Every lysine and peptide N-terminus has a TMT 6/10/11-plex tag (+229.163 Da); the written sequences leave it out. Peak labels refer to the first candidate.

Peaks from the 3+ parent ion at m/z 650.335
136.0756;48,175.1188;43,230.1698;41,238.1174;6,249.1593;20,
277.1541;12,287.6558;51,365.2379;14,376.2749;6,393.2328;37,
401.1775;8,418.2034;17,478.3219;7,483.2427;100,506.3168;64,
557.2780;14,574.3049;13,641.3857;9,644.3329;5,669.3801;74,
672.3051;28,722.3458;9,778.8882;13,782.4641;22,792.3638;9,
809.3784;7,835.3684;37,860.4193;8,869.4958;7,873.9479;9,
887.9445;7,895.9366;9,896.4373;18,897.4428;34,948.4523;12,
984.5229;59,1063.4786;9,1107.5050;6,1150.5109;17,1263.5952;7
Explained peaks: 136.0756 -> imm Y, 175.1188 -> y(1), 230.1698 -> whole tag, 249.1593 -> int LY-28, 277.1541 -> int LY, 287.6558 -> y(4)(2+), 365.2379 -> a(1), 393.2328 -> b(1), 401.1775 -> y(3)-17, 418.2034 -> y(3), 478.3219 -> a(2), 483.2427 -> y(7)(2+), 506.3168 -> b(2), 557.2780 -> y(4)-17, 574.3049 -> y(4), 641.3857 -> a(3), 644.3329 -> prec-18(3+), 669.3801 -> b(3), 672.3051 -> y(5)-17, 722.3458 -> y(11)(2+), 778.8882 -> y(12)(2+), 782.4641 -> b(4), 835.3684 -> y(6)-17, 869.4958 -> b(5), 887.9445 -> b(12)(2+), 948.4523 -> y(7)-17, 984.5229 -> b(6), 1063.4786 -> y(8)-17, 1150.5109 -> y(9)-17, 1263.5952 -> y(10)-17
Possible identities:
- YLYLSDLYDRNER (prob. 99%)
Theoretical neutral mass: 1947.9893 Da
Matched intensity: 88%
Bonds covered: 9 of 12
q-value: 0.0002
Protein match: Malic enzyme (Men-b, E1JIZ4)
Organism: Drosophila melanogaster
Precursor neutral mass: 1947.983 Da

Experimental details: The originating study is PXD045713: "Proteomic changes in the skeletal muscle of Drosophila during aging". The sample under study is from Drosophila melanogaster. Sample details: run type: fraction series; strain: w1118; material: thorax (skeletal muscle), male; mixed conditions: age 1 week and 8 weeks; fraction: 2. Digestion protease: trypsin. Fragmentation: HCD; instrument: Orbitrap Fusion.